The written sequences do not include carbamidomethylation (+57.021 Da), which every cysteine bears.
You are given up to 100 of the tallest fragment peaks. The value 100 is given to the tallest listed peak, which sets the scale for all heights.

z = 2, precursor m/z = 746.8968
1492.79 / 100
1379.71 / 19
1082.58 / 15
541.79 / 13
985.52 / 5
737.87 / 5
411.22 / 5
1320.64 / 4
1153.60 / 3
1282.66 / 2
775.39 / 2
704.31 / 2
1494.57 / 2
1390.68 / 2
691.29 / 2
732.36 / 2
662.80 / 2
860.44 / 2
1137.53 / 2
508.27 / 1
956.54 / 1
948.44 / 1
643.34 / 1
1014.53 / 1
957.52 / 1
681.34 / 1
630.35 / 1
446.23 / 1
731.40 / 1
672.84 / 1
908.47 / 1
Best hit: LPEAPPLTEQEIR - 99%
Formula: C66H109N17O22
Calculated monoisotopic mass: 1491.7933 Da
Precursor error: -9.5 ppm
Matched intensity: 83%
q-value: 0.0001
Fragment assignments: 411.22 is b(4), 508.27 is b(5), 541.79 is y(9)++, 681.34 is y(12)-H2O++, 775.39 is y(6), 985.52 is y(8), 1082.58 is y(9), 1153.60 is y(10), 1282.66 is y(11), 1379.71 is y(12), 1492.79 is precursor

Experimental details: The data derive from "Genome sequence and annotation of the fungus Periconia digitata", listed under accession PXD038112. Organism(s): Periconia digitata. Conditions of this sample: strain: Y3 (CNCM I-4278); material: mycelium. Digest: trypsin. Analysis was carried out on timsTOF Pro.